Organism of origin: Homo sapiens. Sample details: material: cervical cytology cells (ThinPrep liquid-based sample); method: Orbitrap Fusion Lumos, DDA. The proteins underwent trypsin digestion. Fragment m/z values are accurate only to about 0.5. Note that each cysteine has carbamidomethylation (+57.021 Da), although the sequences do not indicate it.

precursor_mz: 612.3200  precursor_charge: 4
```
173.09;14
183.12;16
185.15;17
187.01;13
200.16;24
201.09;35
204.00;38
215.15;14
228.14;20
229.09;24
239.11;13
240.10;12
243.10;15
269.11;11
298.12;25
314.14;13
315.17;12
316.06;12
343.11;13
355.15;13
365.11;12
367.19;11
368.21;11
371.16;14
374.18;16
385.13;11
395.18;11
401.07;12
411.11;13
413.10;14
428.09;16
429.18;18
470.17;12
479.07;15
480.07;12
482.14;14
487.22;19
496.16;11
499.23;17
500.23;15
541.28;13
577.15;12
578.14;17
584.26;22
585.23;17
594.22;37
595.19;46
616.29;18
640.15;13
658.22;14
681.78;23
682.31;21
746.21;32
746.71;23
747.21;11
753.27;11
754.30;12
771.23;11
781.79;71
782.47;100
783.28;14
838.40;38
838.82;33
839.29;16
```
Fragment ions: a2 = 200.16; b2 = 228.14; b3 = 343.11; y3 = 374.18; y4 = 487.22; y5 = 616.29; b6 = 658.22; y11++ = 681.78; y12++ = 746.21; b7-NH3 = 754.30; b7 = 771.23; y13++ = 781.79; y14++ = 838.40
Best hit: NLDLDSIIAEVRAQYEEIAQR, 99%
Modified residues: none
Chemical formula: C105H172N30O37
Calculated monoisotopic mass: 2445.2500 Da
Precursor error: +0.4 ppm
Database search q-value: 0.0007
Protein: Keratin, type II cytoskeletal 4 (KRT4, P19013)
Location: 301-321
Precursor neutral mass: 2445.251 Da